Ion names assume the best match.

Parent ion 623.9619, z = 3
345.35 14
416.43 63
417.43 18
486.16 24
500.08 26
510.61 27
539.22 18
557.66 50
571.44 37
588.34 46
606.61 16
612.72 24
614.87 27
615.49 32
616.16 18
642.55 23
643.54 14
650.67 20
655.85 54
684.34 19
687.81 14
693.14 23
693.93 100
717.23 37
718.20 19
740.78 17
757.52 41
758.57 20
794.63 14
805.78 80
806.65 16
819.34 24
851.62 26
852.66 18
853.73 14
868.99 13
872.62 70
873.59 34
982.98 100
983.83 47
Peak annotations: 571.44 = y4; 642.55 = y5; 757.52 = y6; 872.62 = y7; 510.61 = y8^2; 539.22 = y9^2; 612.72 = y10^2; 805.78 = y13^2; 794.63 = b6; 851.62 = b7; 500.08 = b8^2; 557.66 = b9^2; 614.87 = b10^2; 650.67 = b11^2; 758.57 = y6 isotope; 852.66 = b7 isotope; 873.59 = y7 isotope
Possible identities:
1) FLKEEFGFDDAFNYK, probability 99%
Theoretical neutral mass: 1868.8621 Da | Precursor mass error: +0.9 ppm | Bond coverage: 8 of 14 | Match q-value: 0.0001 | Measured neutral mass: 1868.864 Da | Residues whose order the peaks leave open: F1-L2, K3-E5, F12-K15

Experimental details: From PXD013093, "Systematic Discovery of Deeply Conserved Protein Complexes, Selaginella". Sampled organism(s): Selaginella moellendorffii. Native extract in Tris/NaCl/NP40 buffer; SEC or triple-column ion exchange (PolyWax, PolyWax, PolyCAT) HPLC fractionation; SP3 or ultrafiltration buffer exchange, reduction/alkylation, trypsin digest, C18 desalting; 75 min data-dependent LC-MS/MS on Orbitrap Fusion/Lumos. Sample details: run type: fraction series; material: green tissue; extract: native protein extract, size exclusion chromatography; fraction: SEC fraction 20. Proteins were digested with trypsin. The instrument in this experiment was Orbitrap Fusion Lumos. Low-resolution MS/MS; allow 0.5 m/z on fragment masses.